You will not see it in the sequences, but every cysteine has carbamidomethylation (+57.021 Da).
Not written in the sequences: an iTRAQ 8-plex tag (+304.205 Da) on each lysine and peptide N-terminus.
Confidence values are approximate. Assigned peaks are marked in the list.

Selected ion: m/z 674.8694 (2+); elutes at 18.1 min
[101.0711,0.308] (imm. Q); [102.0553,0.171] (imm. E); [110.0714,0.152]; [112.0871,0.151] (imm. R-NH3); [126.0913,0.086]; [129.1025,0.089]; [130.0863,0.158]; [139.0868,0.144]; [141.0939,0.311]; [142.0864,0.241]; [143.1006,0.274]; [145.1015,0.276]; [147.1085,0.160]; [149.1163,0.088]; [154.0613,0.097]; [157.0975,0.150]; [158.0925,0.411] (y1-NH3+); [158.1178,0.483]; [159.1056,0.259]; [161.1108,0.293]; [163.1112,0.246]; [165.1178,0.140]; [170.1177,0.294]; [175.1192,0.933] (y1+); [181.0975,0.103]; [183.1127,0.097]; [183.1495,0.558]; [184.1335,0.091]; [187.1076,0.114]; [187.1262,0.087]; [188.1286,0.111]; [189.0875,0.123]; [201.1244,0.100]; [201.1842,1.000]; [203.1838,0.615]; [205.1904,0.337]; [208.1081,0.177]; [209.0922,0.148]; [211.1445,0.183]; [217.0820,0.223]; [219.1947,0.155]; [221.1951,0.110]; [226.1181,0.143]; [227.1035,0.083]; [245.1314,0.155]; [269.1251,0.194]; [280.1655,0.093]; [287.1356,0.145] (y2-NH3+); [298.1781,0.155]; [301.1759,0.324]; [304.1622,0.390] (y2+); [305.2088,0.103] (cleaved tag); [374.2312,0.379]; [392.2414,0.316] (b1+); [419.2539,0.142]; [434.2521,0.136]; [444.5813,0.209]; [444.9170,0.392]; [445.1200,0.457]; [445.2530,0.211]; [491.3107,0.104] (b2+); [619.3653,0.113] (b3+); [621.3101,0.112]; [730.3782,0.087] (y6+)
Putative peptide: SVQPISEER
Conf.: 99%
Modifications: only the fixed ones
Formula: C50[13C]7H97N16[15N]O20
Error: -4.3 ppm
Intensity explained: 22%
Precursor neutral mass: 1347.724 Da

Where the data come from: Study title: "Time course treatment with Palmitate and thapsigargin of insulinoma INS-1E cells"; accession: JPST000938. Sample from Rattus rattus. The sample: material: INS-1E insulinoma cells; strain: INS-1E. For digestion, trypsin was used. Instrument used: LTQ Orbitrap Velos. Fragmentation used: HCD.